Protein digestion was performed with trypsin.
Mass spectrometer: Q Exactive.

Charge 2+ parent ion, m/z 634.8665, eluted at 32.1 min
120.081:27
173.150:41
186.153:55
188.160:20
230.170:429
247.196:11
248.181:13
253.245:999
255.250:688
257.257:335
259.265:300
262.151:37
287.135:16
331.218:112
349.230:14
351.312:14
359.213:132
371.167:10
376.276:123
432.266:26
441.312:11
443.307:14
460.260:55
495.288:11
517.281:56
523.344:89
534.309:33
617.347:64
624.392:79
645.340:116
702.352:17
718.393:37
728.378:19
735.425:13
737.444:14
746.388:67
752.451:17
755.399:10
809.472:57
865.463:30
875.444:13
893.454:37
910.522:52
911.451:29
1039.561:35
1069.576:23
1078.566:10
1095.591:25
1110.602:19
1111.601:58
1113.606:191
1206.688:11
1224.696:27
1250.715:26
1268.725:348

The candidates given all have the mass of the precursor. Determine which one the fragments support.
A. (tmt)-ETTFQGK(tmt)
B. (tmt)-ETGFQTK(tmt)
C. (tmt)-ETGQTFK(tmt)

(tmt)-ETGQTFK(tmt), option C. b and y ions matched: 6 for A, 8 for B and 12 for C.

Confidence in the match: 99%
Fragment ions:
- 120.081: immonium F
- 230.170: cleaved tag
- 287.135: internal TGQ
- 331.218: a1
- 359.213: b1
- 376.276: y1
- 432.266: a2
- 460.260: b2
- 517.281: b3
- 523.344: y2
- 617.347: a4
- 624.392: y3
- 645.340: b4
- 718.393: a5
- 728.378: b5-H2O
- 735.425: y4-NH3
- 746.388: b5
- 752.451: y4
- 809.472: y5
- 865.463: a6
- 875.444: b6-H2O
- 893.454: b6
- 910.522: y6
- 1268.725: prec